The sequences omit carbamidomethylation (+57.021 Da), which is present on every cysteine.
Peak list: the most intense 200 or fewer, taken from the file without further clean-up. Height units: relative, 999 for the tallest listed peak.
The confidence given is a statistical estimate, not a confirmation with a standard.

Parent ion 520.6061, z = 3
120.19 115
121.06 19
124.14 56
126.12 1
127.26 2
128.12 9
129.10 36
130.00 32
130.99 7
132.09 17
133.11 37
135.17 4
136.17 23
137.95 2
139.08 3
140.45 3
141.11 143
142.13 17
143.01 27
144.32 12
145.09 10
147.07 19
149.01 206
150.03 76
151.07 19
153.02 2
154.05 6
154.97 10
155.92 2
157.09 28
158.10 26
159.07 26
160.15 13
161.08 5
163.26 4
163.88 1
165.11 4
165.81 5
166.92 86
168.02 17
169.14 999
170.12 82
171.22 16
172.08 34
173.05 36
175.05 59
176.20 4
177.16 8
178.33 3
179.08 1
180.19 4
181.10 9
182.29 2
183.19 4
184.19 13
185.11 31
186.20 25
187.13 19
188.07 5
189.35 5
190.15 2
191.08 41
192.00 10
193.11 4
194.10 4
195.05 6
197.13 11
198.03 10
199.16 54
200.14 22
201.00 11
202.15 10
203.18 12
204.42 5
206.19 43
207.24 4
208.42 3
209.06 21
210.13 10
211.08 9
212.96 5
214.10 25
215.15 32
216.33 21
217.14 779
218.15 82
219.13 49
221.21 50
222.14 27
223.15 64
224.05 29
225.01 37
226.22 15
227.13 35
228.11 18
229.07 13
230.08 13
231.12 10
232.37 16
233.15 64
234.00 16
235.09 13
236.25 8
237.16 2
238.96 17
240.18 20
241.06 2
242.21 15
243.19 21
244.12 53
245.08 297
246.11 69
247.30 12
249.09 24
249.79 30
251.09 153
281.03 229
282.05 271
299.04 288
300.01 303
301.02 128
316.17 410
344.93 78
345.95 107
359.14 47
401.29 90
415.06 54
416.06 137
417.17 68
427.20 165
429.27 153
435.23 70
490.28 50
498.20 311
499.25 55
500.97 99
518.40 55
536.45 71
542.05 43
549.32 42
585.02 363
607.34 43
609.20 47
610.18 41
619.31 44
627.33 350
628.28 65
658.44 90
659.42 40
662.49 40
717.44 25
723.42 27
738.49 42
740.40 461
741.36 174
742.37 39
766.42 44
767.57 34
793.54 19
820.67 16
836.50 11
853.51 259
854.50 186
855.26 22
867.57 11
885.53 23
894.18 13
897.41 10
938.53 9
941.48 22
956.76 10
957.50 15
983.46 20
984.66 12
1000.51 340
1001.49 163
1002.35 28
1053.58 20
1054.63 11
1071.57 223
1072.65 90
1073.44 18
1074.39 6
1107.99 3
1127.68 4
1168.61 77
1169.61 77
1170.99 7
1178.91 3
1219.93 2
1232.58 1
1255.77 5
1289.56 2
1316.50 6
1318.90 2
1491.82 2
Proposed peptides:
* IMFPAFLLEAHRD | 0.99
Calculated mass: 1558.7966 Da
Mass error: -0.1 ppm
Backbone bonds with an ion: 9 of 12
Observed mass: 1558.796 Da
Order not shown by the fragments: I1-M2, H11-D13
Marked peaks: imm F 120.19, y(3)^2+ 214.10, a(2) 217.14, b(2)-H2O 227.13, b(2) 245.08, y(3) 427.20, y(4) 498.20, y(4) M+1 499.25, y(8)^2+ 500.97, y(9)^2+ 536.45, y(10)^2+ 585.02, y(5) 627.33, y(5) M+1 628.28, y(11)^2+ 658.44, y(6) 740.40, y(6) M+1 741.36, y(7) 853.51, y(8)-NH3 983.46, y(8) 1000.51, y(8) M+1 1001.49, y(9)-H2O 1053.58, y(9)-H2O M+1 1054.63, y(9) 1071.57, y(9) M+1 1072.65, y(10) 1168.61

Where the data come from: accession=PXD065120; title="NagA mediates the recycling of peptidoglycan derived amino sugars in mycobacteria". In terms of species, the sample is from Mycolicibacterium smegmatis. Recorded for this sample: material: whole cells; medium: Middlebrook 7H9; time: mid-exponential phase (OD600 0.8); genotype: wild type. Protease used: trypsin. The mass spectrometer used for acquisition was Orbitrap Fusion. Low-resolution MS/MS; allow 0.5 m/z on fragment masses.